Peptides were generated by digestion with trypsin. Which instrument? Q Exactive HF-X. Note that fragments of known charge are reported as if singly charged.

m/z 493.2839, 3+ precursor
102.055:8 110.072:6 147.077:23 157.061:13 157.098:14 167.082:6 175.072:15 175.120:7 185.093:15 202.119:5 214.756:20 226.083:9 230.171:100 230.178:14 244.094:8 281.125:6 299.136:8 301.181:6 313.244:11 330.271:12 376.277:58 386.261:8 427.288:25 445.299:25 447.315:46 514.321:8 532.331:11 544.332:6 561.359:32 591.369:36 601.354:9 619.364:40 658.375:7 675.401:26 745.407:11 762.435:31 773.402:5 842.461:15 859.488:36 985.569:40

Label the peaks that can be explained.
y1: 376.277
y2: 447.315
y3: 561.359
y4: 675.401
y5: 762.435
y6: 859.488
b2: 175.072
b4: 619.364
y3-NH3: 544.332
y4-NH3: 658.375
y5-NH3: 745.407
y6-NH3: 842.461
b2-H2O: 157.061
b3-H2O: 244.094
b4-H2O: 601.354
b4-H2O++: 301.181
a2: 147.077
a4: 591.369
int(PS-CO): 157.098
int(PS-H2O): 167.082
int(PS): 185.093
int(PSN-H2O): 281.125
int(PSN): 299.136
int(SK[TMT6plex]-H2O): 427.288
int(SK[TMT6plex]): 445.299
int(SSK[TMT6plex]-H2O): 514.321
int(SSK[TMT6plex]): 532.331
intact tag: 230.171

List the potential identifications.
SSSK[TMT6plex]PSNNAK[TMT6plex] 0.99

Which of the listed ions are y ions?
y1, y2, y3, y4, y5 and y6.

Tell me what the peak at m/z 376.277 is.
mz=376.277; ion=y1; description=the last residue (K), charge 1+